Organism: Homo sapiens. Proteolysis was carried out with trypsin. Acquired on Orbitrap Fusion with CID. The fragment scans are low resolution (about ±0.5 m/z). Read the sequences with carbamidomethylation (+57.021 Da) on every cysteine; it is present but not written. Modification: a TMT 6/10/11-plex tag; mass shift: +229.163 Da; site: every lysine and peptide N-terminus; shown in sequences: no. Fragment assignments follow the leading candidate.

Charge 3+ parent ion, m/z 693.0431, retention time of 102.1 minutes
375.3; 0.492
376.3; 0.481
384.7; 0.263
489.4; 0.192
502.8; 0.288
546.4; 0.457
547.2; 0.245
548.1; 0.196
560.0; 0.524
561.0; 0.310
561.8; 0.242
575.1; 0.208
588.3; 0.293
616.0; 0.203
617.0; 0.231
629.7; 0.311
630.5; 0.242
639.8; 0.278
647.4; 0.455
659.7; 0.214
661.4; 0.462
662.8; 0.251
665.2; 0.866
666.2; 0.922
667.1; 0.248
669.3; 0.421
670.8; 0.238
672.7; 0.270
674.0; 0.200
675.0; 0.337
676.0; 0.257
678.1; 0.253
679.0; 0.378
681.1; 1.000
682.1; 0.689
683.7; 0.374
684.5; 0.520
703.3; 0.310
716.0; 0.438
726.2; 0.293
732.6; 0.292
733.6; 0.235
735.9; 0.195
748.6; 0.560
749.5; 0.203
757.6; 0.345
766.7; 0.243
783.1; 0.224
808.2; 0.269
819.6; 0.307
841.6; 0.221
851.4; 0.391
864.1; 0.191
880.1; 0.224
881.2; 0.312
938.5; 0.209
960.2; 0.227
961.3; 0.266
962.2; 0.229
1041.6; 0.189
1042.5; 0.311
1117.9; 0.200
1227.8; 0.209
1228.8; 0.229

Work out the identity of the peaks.
y1 at 376.3, y2 at 489.4, y3 at 546.4, b8^2 at 629.7, y4 at 647.4, y10^2 or b9^2 at 665.2, b10^2 at 716.0, y5 at 748.6, b11^2 at 766.7, y6 at 819.6, b13^2 or y13^2 at 851.4

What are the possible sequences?
FRTDSVCYATTGLK (prob. 99%)